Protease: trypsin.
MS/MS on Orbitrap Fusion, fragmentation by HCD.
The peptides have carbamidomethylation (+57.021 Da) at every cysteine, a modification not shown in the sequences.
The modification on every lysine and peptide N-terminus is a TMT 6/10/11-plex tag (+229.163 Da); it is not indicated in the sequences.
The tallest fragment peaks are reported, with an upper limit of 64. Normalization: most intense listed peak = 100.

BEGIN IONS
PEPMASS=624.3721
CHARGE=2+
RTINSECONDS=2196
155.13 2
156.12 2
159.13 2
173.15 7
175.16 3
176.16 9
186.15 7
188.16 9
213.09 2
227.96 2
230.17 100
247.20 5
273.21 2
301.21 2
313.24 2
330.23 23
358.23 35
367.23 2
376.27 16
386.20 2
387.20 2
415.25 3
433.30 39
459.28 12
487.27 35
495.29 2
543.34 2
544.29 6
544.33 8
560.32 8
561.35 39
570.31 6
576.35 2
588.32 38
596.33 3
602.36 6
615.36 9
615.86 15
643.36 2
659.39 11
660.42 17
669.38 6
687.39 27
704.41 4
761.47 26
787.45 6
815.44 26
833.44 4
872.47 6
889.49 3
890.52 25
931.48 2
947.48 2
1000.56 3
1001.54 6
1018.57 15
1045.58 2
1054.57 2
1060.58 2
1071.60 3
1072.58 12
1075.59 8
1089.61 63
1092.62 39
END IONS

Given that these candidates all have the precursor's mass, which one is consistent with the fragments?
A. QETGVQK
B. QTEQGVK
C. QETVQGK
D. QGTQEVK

Answer: C

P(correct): 0.99
Fragment matches: 230.17 -> whole tag, 330.23 -> a1, 358.23 -> b1, 376.27 -> y1, 386.20 -> int TVQG, 433.30 -> y2, 459.28 -> a2, 487.27 -> b2, 543.34 -> y3-H2O, 544.33 -> y3-NH3, 560.32 -> a3, 561.35 -> y3, 570.31 -> b3-H2O, 588.32 -> b3, 615.36 -> prec-H2O^2, 615.86 -> prec-NH3^2, 659.39 -> a4, 660.42 -> y4, 669.38 -> b4-H2O, 687.39 -> b4, 761.47 -> y5, 787.45 -> a5, 815.44 -> b5, 872.47 -> b6, 890.52 -> y6